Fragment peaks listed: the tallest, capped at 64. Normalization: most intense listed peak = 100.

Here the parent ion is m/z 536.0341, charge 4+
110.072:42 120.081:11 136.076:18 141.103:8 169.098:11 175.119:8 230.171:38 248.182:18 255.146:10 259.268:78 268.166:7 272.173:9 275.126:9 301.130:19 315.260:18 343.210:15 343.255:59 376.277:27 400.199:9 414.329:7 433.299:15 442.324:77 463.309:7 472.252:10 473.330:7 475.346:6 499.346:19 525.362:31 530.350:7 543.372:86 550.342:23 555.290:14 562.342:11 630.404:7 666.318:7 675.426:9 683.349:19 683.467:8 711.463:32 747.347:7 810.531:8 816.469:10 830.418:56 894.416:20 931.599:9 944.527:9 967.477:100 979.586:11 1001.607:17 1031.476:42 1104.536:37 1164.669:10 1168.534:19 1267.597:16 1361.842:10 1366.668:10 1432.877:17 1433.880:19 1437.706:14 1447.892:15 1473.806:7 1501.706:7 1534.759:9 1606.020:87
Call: (+229.16)-IVTPAVYHHFQM(+15.99)EAPR - 0.99
Calculated monoisotopic mass: 2140.1091 Da | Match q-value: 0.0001 | Source protein: Holliday junction branch migration complex subunit RuvB (ruvB, O32055) | Protein positions: 317-332 | Neutral mass: 2140.107 Da
Peaks accounted for:
imm. H 110.07
imm. F 120.08
imm. Y 136.08
y1 175.12
cleaved tag 230.17
y2-NH3 255.15
int(PAV) 268.17
y2 272.17
a1 315.26
y3 343.21
b1 343.26
int(VYH) 400.20
a2 414.33
b2 442.32
y4 472.25
b3-H2O 525.36
b3 543.37
y5-CH4SO 555.29
y6-CH4SO 683.35
a5 683.47
b5 711.46
y6 747.35
b6 810.53
y7-CH4SO 830.42
y7 894.42
y8-CH4SO 967.48
y8 1031.48
y9-CH4SO 1104.54
y9 1168.53
y10-CH4SO 1267.60
y11-CH4SO 1366.67
y12-CH4SO 1437.71
y12 1501.71
y13-CH4SO 1534.76

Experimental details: Taxonomy: Bacillus subtilis PY79. Sample details: strain: PY79; material: mature spores; extract: high pH reversed-phase peptide fraction; fraction: 5. The digesting enzyme was trypsin. Run on Orbitrap Fusion.